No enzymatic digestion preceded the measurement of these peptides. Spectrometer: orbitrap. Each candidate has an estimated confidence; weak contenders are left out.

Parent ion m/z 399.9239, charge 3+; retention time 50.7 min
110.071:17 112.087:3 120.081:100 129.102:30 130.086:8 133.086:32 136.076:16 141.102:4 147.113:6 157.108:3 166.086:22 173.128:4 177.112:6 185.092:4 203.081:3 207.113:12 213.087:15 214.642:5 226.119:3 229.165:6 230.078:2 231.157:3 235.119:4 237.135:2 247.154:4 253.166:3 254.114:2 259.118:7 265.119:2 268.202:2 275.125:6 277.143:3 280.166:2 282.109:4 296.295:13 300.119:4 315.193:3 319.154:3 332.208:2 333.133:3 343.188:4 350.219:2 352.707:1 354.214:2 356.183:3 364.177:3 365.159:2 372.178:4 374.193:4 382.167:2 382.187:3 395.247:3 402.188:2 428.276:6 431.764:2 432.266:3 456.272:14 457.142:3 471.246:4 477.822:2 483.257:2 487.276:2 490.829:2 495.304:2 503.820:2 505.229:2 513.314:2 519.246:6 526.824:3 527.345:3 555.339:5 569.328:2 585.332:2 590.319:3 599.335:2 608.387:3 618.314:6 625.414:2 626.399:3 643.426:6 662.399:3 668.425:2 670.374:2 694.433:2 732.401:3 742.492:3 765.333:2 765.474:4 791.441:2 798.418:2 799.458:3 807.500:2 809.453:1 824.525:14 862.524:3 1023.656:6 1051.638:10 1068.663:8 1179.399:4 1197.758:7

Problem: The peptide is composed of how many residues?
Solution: Peptide length = 9 residues.

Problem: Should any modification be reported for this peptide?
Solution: None.

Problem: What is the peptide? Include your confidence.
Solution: RWLVLRINK (secure)

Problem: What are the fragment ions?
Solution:
ion	m/z
y1	147.113
y5	643.426
y6	742.492
b2	343.188
b3	456.272
b4	555.339
b5	668.425
b6	824.525
y1-18	129.102
y1-17	130.086
y4-17	513.314
y5-17	626.399
b6-17	807.500
a2	315.193
a3	428.276
a4	527.345
prec	1197.758
R-17 immonium	112.087